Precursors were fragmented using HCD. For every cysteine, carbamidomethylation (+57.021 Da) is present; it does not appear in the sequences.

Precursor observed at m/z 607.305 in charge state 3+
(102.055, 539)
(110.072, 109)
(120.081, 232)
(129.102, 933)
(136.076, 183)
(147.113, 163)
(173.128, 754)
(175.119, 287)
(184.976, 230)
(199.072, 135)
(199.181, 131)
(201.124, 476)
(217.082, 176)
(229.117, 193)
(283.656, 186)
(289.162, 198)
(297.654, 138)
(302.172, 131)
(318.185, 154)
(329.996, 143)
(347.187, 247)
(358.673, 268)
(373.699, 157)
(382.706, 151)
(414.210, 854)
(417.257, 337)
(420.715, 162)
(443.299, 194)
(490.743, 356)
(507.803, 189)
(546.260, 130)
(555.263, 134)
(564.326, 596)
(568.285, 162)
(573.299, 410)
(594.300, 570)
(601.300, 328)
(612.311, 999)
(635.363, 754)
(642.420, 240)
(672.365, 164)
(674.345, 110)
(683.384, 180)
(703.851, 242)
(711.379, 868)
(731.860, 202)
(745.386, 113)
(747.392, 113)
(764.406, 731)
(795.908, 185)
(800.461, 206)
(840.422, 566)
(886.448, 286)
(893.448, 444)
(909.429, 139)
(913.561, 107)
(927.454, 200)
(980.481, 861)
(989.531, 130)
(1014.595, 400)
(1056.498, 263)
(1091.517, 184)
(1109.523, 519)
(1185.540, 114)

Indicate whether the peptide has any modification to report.
No, there is none to report.

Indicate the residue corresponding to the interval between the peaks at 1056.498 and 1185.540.
Peak-to-peak difference 129.042; matches glutamate (E), residue mass 129.043.

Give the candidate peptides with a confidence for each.
ARADPTVESEEAFKNR (very strong)

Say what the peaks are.
- b6, 612.31
- b7, 711.38
- y8, 980.48
- b4, 414.21
- TV-CO internal, 173.13
- y5, 635.36
- y6, 764.41
- y4, 564.33
- b6-H2O, 594.30
- b8, 840.42
- imm E, 102.06
- y9, 1109.52
- TV internal, 201.12
- y7, 893.45
- y8 2+, 490.74
- y3, 417.26
- prec-H2O 3+, 601.30
- y1, 175.12
- b10, 1056.50
- b7-H2O 2+, 347.19
- y12 2+, 703.85
- imm F, 120.08
- b9, 927.45
- y2, 289.16
- VE internal, 229.12
- y9-H2O, 1091.52
- a7, 683.38
- ES internal, 217.08
- b8 2+, 420.72
- y6-H2O 2+, 373.70
- y5 2+, 318.19
- y6 2+, 382.71
- b6-H2O 2+, 297.65
- ES-H2O internal, 199.07
- y9 2+, 555.26
- y9-H2O 2+, 546.26
- b11, 1185.54

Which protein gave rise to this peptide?
Mortality factor 4-like protein 2 (MORF4L2, Q15014), residues 103 to 118.

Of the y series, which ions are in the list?
y1, y2, y3, y4, y5, y6, y7, y8, y9 and y12.

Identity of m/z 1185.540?
The identity of the m/z 1185.540 peak is b11: the first 11 residues (ARADPTVESEE), charge 1+.